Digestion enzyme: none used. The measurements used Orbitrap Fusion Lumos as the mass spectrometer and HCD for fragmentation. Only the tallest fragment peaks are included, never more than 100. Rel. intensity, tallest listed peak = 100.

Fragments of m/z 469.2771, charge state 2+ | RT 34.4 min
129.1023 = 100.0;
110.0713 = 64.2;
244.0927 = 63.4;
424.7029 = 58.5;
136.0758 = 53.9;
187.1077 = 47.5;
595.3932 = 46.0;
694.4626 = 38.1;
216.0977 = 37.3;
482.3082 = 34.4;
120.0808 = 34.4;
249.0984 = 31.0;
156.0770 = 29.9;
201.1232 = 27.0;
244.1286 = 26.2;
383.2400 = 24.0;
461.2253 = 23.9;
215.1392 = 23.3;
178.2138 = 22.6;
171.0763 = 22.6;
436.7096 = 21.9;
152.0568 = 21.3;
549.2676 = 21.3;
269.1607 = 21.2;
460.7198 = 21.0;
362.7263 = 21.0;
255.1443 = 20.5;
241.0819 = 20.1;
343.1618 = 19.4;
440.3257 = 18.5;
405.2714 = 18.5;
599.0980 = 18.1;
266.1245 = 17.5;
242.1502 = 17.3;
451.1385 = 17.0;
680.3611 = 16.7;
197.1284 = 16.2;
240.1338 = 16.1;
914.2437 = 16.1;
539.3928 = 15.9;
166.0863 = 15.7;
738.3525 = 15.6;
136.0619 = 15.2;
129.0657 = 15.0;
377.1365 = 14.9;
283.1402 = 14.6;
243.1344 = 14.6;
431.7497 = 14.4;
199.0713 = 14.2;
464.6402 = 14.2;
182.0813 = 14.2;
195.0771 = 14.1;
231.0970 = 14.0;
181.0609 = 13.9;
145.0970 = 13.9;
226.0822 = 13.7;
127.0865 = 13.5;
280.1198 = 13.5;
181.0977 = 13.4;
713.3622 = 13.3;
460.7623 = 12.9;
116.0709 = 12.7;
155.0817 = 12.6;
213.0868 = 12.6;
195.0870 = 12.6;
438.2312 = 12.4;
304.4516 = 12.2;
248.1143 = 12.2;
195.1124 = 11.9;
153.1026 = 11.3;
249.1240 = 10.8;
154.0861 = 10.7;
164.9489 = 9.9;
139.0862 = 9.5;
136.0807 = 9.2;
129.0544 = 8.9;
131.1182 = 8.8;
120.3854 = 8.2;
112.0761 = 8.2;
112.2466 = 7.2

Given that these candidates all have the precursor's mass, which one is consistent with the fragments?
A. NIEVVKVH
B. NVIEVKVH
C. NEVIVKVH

Select C (NEVIVKVH).

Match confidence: 0.99
Peak labels: 110.07 -> H immonium, 156.08 -> y1, 216.10 -> a2, 226.08 -> b2-H2O, 244.09 -> b2, 255.14 -> y2, 343.16 -> b3, 383.24 -> y3, 438.23 -> b4-H2O, 440.33 -> int(VIVK), 460.76 -> precursor-NH3^2, 482.31 -> y4, 595.39 -> y5, 694.46 -> y6